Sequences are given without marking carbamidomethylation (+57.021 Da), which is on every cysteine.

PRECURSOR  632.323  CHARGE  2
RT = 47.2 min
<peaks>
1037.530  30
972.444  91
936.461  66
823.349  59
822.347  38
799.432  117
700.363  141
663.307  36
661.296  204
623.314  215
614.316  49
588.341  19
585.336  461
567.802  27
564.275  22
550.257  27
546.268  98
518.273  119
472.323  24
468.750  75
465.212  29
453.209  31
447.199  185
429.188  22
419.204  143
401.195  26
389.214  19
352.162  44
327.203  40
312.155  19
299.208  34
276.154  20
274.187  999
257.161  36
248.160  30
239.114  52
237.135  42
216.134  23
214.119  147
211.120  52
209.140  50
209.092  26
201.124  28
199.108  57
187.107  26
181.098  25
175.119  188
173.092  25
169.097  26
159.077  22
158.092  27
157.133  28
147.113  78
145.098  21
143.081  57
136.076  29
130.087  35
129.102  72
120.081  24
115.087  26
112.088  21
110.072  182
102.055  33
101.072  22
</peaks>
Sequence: EPTHVDPVDVR
Estimated confidence: confident
Modified residues: none | Matched intensity: 71% | Species: Caenorhabditis elegans | Stretches of unproven order: P7-V8
Peak assignments:
* 175.119 = y1 +R
* 274.187 = y2 +V
* 389.214 = y3 +D
* 585.336 = y5 +PV
* 700.363 = y6 +D
* 799.432 = y7 +V
* 468.750 = y8++ +H
* 1037.530 = y9 +T
* 567.802 = y10++ +P
* 465.212 = b4
* 564.275 = b5 +V
* 158.092 = y1-NH3
* 257.161 = y2-NH3
* 209.092 = b2-H2O
* 447.199 = b4-H2O
* 546.268 = b5-H2O
* 661.296 = b6-H2O
* 972.444 = b9-H2O
* 102.055 = a1
* 199.108 = a2
* 623.314 = precursor-H2O++
* 209.140 = internal HV-CO
* 211.120 = internal TH-CO
* 237.135 = internal HV
* 239.114 = internal TH
* 312.155 = internal VDP
* 352.162 = internal HVD
* 453.209 = internal THVD
* 110.072 = H immonium
* 112.088 = R-NH3 immonium

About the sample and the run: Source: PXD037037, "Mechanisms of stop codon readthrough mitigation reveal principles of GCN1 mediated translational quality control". Species in the dataset: Caenorhabditis elegans and Homo sapiens. For digestion, trypsin was used. Measured on Q Exactive HF (HCD).